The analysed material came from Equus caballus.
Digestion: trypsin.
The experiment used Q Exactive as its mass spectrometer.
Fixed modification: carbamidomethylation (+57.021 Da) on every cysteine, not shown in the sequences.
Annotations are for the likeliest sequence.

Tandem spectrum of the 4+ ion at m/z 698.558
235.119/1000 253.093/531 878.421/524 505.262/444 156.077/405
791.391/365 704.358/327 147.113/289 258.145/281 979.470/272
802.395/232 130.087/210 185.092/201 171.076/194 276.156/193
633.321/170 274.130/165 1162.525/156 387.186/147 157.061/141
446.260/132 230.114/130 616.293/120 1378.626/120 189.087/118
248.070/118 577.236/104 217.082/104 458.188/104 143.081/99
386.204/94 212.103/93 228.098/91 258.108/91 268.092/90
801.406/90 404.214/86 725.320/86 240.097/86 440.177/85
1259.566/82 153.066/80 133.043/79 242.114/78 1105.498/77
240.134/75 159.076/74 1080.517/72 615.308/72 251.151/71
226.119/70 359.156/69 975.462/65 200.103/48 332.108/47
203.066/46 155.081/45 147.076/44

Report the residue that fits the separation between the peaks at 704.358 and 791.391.
The residue matching the gap of 87.033 is serine (S), residue mass 87.032.

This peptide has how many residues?
Peptide length = 26 residues.

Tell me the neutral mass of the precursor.
2790.203 Da; that is (m/z − 1.00728) times 4.

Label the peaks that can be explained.
147.113 [y1], 276.156 [y2], 404.214 [y3], 505.262 [y4], 633.321 [y5], 704.358 [y6], 791.391 [y7], 878.421 [y8], 979.470 [y9], 1080.517 [y10], 253.093 [b2], 725.320 [b7], 975.462 [b9], 130.087 [y1-NH3], 258.145 [y2-H2O], 386.204 [y3-H2O], 387.186 [y3-NH3], 615.308 [y5-H2O], 616.293 [y5-NH3], 159.076 [internal AS], 171.076 [internal ST-H2O], 189.087 [internal ST], 200.103 [internal AQ], 203.066 [internal DS], 212.103 [internal QT-H2O], 217.082 [internal SE], 230.114 [internal QT], 240.097 [internal QE-H2O], 248.070 [internal SC], 251.151 [internal HL], 258.108 [internal QE], 332.108 [internal SED], 359.156 [internal TQE], 133.043 [immonium C(cam)]

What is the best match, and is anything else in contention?
HN[Deamidated]GGKTEHLASCSEDSTTSSAQTQEK
Reliability: good, 95%

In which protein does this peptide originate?
Thiol proteinase inhibitor (KNG1, A0A5F5PUE2), residues 528 to 553.

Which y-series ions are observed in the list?
y1, y2, y3, y4, y5, y6, y7, y8, y9 and y10.

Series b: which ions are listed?
b2, b7 and b9.

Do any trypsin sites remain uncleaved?
Yes, 1; the enzyme did not cut after K5.